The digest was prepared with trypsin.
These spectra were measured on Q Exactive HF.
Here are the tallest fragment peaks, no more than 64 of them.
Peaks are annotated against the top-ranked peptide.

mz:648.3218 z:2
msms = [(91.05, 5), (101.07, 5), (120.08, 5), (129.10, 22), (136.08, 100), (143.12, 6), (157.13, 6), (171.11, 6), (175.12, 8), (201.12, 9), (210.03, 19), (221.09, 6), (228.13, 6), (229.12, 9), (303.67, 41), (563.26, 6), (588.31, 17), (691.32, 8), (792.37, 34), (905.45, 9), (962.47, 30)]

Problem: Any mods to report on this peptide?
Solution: The answer is no.

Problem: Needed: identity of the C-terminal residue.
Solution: Arginine [R].

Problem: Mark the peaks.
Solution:
175.12 y1
563.26 y4
691.32 y5
792.37 y6
905.45 y7
962.47 y8
171.11 b2
143.12 a2
221.09 int. GY
101.07 Q immonium
136.08 Y immonium

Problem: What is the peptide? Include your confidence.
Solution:
1) LGYGLTQMQER [0.99]

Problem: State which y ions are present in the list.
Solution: y1, y4, y5, y6, y7 and y8.

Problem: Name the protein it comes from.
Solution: histidine kinase (IGS65_008815, A0AAX1K2K1), residues 401 to 411.

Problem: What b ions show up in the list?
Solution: b2.

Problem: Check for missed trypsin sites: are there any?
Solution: None were missed.